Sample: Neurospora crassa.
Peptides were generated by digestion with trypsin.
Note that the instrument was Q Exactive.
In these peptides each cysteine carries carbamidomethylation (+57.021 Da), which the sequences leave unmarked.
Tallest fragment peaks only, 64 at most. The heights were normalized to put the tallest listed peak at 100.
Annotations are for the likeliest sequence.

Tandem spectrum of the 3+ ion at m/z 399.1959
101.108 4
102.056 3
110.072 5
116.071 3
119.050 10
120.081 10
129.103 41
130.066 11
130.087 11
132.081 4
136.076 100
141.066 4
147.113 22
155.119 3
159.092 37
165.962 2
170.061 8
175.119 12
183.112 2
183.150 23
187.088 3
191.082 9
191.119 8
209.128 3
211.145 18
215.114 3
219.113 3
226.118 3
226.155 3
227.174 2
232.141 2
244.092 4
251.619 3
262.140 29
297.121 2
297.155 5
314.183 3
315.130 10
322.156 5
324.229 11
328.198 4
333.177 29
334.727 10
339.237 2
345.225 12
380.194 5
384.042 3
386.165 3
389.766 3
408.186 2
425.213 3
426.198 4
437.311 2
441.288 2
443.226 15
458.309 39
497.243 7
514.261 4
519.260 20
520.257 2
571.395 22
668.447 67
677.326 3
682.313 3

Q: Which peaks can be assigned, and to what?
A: 147.113 y1 | 262.140 y2 | 333.177 y3 | 519.260 y4 | 314.183 b3 | 443.226 b4 | 514.261 b5 | 677.326 b6 | 129.103 y1-H2O | 130.087 y1-NH3 | 251.619 y4-NH3^2 | 183.112 b2-NH3 | 297.155 b3-NH3 | 425.213 b4-H2O | 426.198 b4-NH3 | 101.108 a1 | 244.092 int NE | 297.121 int ANE-H2O | 315.130 int ANE | 386.165 int ANEA | 102.056 imm E | 136.076 imm Y | 159.092 imm W

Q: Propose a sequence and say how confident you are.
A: {"KANEAYWADK": "very high"}

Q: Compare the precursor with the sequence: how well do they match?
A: -0.9 ppm, based on a calculated m/z of 399.1963.

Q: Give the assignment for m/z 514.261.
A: The ion b5 accounts for m/z 514.261: the first 5 residues (KANEA), charge 1+.

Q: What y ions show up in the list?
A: y1, y2, y3 and y4.